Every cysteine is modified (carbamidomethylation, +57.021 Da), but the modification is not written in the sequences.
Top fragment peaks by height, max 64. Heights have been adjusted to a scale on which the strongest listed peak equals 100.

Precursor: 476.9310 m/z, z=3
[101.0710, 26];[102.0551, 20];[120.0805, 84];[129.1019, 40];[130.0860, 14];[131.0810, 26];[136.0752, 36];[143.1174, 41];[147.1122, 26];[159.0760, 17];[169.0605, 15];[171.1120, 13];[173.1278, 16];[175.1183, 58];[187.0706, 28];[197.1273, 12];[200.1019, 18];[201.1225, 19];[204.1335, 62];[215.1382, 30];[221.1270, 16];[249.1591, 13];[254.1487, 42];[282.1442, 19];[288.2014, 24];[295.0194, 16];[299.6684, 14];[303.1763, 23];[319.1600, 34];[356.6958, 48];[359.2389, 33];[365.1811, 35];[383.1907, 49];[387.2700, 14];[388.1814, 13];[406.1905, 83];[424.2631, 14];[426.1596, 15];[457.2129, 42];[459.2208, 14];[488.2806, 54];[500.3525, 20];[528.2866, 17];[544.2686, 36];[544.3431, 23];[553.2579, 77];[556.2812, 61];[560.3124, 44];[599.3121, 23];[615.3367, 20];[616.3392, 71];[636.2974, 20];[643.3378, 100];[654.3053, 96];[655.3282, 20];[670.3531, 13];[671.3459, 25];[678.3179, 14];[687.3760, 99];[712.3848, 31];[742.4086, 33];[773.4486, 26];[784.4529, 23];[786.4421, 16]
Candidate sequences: {"KQASEVVAQEALR": "99%"}
Modified residues: none
Molecular formula: C60H105N19O21
Theoretical neutral mass: 1427.7732 Da
Matched intensity: 33%
Measured neutral mass: 1427.771 Da
Order taken from the database: K1-E5
Marked peaks:
101.0710	imm(Q)
102.0551	imm(E)
120.0805	b2-H2O++
175.1183	y1
288.2014	y2
299.6684	y5-H2O++
359.2389	y3
488.2806	y4
544.2686	b5
599.3121	y5-NH3
616.3392	y5
643.3378	b6
670.3531	y6-NH3
687.3760	y6
742.4086	b7
786.4421	y7

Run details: Sample details: organism: Synechococcus; treatment: cyanophage infection. For digestion, trypsin was used. Spectra from Q Exactive, fragmentation method HCD.